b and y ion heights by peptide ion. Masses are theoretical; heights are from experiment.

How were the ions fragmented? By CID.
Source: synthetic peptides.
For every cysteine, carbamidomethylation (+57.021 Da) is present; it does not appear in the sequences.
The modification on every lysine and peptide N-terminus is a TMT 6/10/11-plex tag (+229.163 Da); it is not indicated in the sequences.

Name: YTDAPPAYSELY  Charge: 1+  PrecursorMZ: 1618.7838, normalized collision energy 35
494.281  4 = b2
511.240  1 = y4
609.308  83 = b3
680.345  48 = b4
777.398  12 = b5
842.393  3 = y7
874.451  3 = b6
939.446  100 = y8
945.488  20 = b7
1010.483  20 = y9
1108.551  44 = b8
1195.583  14 = b9
1226.558  2 = y11
1324.626  62 = b10
1437.710  86 = b11

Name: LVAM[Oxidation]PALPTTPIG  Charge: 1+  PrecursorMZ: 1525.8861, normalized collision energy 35
442.323  6 = b2
513.360  17 = b3
585.324  5 = y6
660.395  22 = b4
698.408  2 = y7
757.448  1 = b5
828.485  24 = b6
866.498  9 = y9
941.569  100 = b7
1013.534  2 = y10
1038.622  1 = b8
1084.571  1 = y11
1139.670  8 = b9
1240.717  29 = b10
1450.854  12 = b12

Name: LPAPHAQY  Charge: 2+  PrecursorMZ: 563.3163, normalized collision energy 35
182.081  2 = y1
259.622  1 = y4++
310.140  3 = y2
343.254  7 = b1
373.232  22 = b5++
381.177  2 = y3
408.750  22 = b6++
472.779  100 = b7++
511.344  14 = b3
518.236  2 = y4
608.397  3 = b4
615.289  9 = y5
686.326  7 = y6
745.456  13 = b5
783.378  6 = y7
816.493  15 = b6

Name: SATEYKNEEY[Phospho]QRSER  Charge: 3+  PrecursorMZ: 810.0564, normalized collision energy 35
304.162  5 = y2
317.202  6 = b1
338.180  1 = y5++
388.239  6 = b2
391.194  15 = y3
459.695  4 = y6++
489.287  8 = b3
524.216  3 = y7++
547.295  3 = y4
569.829  25 = b6++
618.330  39 = b4
626.851  33 = b7++
645.759  3 = y9++
675.353  4 = y5
691.372  50 = b8++
755.893  85 = b9++
781.393  10 = b5
824.388  3 = y10++
877.408  13 = b10++
905.920  49 = y11++
918.383  26 = y6
941.437  8 = b11++
970.441  12 = y12++
1019.488  19 = b12++
1020.965  19 = y13++
1047.426  21 = y7
1056.484  15 = y14++
1063.004  5 = b13++
1127.525  100 = b14++
1138.651  15 = b6
1176.468  4 = y8
1252.694  3 = b7
1290.511  3 = y9
1381.736  3 = b8
1510.779  2 = b9
1753.809  1 = b10

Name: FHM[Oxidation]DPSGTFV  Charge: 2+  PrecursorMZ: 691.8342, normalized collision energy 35
265.155  7 = y2
377.239  3 = b1
423.224  2 = y4
437.210  2 = b5++
480.726  10 = b6++
509.237  20 = b7++
510.256  5 = y5
514.298  18 = b2
559.761  55 = b8++
607.309  57 = y6
633.295  100 = b9++
661.333  32 = b3
722.336  5 = y7
776.360  90 = b4
869.371  5 = y8
873.413  3 = b5
960.445  10 = b6
1006.430  2 = y9
1017.466  10 = b7
1118.514  7 = b8

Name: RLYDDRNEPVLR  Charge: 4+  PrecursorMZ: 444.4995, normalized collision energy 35
175.119  13 = y1
194.139  6 = y3++
250.181  1 = b2++
288.203  13 = y2
331.713  4 = b3++
387.271  12 = y3
389.226  32 = b4++
426.214  13 = y10+++
446.740  3 = b5++
463.909  13 = y11+++
484.324  100 = y4
496.598  34 = b10+++
499.773  71 = y8++
534.293  35 = b11+++
557.286  15 = y9++
613.367  6 = y5
638.818  7 = y10++
646.333  3 = b8++
695.360  3 = y11++
727.410  7 = y6
744.394  6 = b10++

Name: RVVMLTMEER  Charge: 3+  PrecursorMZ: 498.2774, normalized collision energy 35
175.119  10 = y1
193.639  1 = b1++
243.174  2 = b2++
292.708  2 = b3++
304.162  40 = y2
358.228  6 = b4++
386.271  2 = b1
414.770  4 = b5++
433.204  5 = y3
455.212  1 = y7++
465.294  12 = b6++
504.746  1 = y8++
530.814  18 = b7++
564.245  6 = y4
584.408  2 = b3
595.335  100 = b8++
659.857  20 = b9++
665.292  12 = y5
715.449  2 = b4
778.376  5 = y6
828.533  2 = b5
909.417  2 = y7
929.580  3 = b6

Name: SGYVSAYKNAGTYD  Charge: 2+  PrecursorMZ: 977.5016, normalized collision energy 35
317.202  5 = b1
374.224  9 = b2
537.287  38 = b3
636.355  30 = b4
640.257  2 = y6
657.877  34 = b8++
659.827  2 = y10++
714.898  81 = b9++
723.387  20 = b5
750.417  66 = b10++
778.927  54 = b11++
794.425  27 = b6
819.404  2 = y13++
829.451  100 = b12++
910.983  88 = b13++
957.488  17 = b7
997.515  17 = y7
1160.578  20 = y8
1231.616  13 = y9
1314.746  10 = b8
1318.648  32 = y10
1417.716  12 = y11
1428.789  3 = b9
1499.826  1 = b10
1580.779  2 = y12
1637.801  6 = y13

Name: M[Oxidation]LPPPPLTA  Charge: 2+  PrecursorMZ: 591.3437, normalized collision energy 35
191.103  17 = y2
377.206  6 = b1
401.239  6 = y4
490.290  100 = b2
498.292  17 = y5
684.395  11 = b4
692.398  72 = y7
991.585  78 = b7